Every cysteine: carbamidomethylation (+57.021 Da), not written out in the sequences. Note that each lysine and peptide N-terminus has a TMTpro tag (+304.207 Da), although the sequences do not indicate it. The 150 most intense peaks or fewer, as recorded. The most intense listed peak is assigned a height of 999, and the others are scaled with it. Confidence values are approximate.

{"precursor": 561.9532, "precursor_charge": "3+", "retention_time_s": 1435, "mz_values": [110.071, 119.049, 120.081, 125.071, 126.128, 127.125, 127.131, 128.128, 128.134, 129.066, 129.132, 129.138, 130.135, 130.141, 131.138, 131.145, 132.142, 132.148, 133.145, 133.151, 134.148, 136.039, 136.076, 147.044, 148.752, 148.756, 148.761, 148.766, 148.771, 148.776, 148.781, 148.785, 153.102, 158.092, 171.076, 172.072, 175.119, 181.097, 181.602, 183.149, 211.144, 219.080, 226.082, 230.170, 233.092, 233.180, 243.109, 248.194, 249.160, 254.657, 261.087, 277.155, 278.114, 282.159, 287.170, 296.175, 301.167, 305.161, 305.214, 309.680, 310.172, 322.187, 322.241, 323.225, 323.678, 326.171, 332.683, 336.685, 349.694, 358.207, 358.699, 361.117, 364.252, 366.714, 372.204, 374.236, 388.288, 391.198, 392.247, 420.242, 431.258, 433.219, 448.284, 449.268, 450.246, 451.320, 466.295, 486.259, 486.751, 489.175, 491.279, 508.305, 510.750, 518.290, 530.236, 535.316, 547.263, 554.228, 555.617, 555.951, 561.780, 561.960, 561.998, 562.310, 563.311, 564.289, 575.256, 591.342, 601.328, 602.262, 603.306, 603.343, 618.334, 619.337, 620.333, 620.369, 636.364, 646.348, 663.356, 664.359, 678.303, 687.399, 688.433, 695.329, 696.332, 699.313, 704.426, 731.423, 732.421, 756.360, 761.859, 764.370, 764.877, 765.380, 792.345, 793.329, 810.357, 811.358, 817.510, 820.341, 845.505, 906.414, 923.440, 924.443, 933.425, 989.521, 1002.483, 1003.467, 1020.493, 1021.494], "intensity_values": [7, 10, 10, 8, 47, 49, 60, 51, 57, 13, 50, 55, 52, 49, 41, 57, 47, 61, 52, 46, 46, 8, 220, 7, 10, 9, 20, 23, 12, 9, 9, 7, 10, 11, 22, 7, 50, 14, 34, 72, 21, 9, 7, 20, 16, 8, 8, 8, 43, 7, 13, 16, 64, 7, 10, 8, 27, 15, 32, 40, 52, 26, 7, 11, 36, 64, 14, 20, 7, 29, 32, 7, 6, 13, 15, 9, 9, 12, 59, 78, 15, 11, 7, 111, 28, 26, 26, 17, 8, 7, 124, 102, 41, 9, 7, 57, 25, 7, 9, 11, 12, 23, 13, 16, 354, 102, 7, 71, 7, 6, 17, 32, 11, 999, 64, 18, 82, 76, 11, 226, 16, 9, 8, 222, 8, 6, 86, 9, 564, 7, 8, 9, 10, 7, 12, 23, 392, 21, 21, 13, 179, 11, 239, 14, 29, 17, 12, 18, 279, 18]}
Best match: SGNTPLDMNQFR [confident]
Chemical formula: C65[13C]7H115N19[15N]2O23S; Monoisotopic mass: 1682.8371 Da; Error: +0.4 ppm; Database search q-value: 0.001; Neutral mass: 1682.838 Da; Order not fixed by the main ion series: N3-T4
Fragment ions: 175.119 [y1], 322.187 [y2], 450.246 [y3], 564.289 [y4], 695.329 [y5], 810.357 [y6], 923.440 [y7], 1020.493 [y8], 510.750 [y8^2], 392.247 [b1], 449.268 [b2], 664.359 [b4], 989.521 [b7], 158.092 [y1-NH3], 305.161 [y2-NH3], 433.219 [y3-NH3], 547.263 [y4-NH3], 678.303 [y5-NH3], 792.345 [y6-H2O], 793.329 [y6-NH3], 906.414 [y7-NH3], 1002.483 [y8-H2O], 1003.467 [y8-NH3], 431.258 [b2-H2O], 646.348 [b4-H2O], 364.252 [a1], 535.316 [a3], 636.364 [a4], 555.951 [precursor-H2O^3], 326.171 [internal PLD], 361.117 [internal DMN], 489.175 [internal DMNQ], 699.313 [internal PLDMNQ], 120.081 [Imm-F], 305.214 [cleaved tag], 126.128 [reporter ion], 127.125 [reporter ion], 127.131 [reporter ion], 128.128 [reporter ion], 128.134 [reporter ion], 129.132 [reporter ion], 129.138 [reporter ion], 130.135 [reporter ion], 130.141 [reporter ion], 131.138 [reporter ion], 131.145 [reporter ion], 132.142 [reporter ion], 132.148 [reporter ion], 133.145 [reporter ion], 133.151 [reporter ion], 134.148 [reporter ion], 696.332 [y5 iso1], 811.358 [y6 iso1], 924.443 [y7 iso1], 1021.494 [y8 iso1]

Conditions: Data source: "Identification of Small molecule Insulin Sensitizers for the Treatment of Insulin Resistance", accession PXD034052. Origin (species): Mus musculus. The sample: multiplex: pooled TMTpro-16plex channels of mixed experimental conditions. Proteins were cut into peptides with trypsin. Precursors were fragmented using HCD; instrument: Orbitrap Eclipse.